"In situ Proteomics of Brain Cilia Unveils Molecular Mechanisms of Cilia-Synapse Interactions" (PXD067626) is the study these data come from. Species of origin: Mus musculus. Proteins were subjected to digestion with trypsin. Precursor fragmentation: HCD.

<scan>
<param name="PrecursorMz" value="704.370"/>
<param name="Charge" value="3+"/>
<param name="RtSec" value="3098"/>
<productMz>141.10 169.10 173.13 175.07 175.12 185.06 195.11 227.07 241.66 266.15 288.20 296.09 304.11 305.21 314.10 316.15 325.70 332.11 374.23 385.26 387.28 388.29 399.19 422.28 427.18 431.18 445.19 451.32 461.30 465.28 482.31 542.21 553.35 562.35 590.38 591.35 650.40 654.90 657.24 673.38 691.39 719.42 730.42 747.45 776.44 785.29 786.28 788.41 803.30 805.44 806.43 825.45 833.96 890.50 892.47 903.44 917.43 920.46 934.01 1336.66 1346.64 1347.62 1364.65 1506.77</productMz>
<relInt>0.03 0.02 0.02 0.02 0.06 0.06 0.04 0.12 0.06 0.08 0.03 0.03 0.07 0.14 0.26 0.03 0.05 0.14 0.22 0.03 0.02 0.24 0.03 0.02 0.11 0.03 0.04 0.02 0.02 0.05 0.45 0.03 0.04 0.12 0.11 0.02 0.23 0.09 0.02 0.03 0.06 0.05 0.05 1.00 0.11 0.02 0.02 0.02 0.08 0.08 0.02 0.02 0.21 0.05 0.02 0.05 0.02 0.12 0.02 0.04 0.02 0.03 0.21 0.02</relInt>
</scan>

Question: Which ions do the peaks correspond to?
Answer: y1 +R at 175.12; y2 +L at 288.20; y3 +P at 385.26; y4 +P at 482.31; y4²⁺ at 241.66; y5 +A at 553.35; y6 +P at 650.40; y6²⁺ at 325.70; y7 +P at 747.45; y7²⁺ at 374.23; y8²⁺ +K(+304.21) at 590.38; y9²⁺ +E at 654.90; y10²⁺ +E at 719.42; y11²⁺ +N at 776.44; y12²⁺ +D at 833.96; y13²⁺ +L at 890.50; y14²⁺ +S at 934.01; b3 +(+42.01)-SDS at 332.11; b4 +L at 445.19; b7 +DNE at 803.30; b9 +EK(+304.21) at 1364.65; y4-NH3 at 465.28; y7-NH3 at 730.42; y12-NH3²⁺ at 825.45; b2-H2O at 227.07; b3-H2O at 314.10; b4-H2O at 427.18; b5-H2O at 542.21; b6-NH3 at 657.24; b7-H2O at 785.29; b7-NH3 at 786.28; b9-H2O at 1346.64; b9-NH3 at 1347.62; b14-H2O²⁺ at 903.44; a3 at 304.11; a9 at 1336.66; int. PA-CO at 141.10; int. PA at 169.10; int. PP at 195.11; int. PPA at 266.15; int. DSL at 316.15; int. DSLD at 431.18; int. EK(+304.21) at 562.35; int. EEK(+304.21)-H2O at 673.38; int. EEK(+304.21) at 691.39; int. NEEK(+304.21) at 805.44; tag ion at 305.21

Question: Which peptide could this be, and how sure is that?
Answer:
1. (+42.01)-SDSLDNEEK(+304.21)PPAPPLR	0.99

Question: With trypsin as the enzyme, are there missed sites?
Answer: No missed cleavages.

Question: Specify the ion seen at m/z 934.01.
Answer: That's y14²⁺ at m/z 934.01, in other words the last 14 residues (SLDNEEKPPAPPLR), charge 2+.

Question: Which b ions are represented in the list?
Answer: b3, b4, b7 and b9.

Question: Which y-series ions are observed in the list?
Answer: y1, y2, y3, y4, y5, y6, y7, y8, y9, y10, y11, y12, y13 and y14.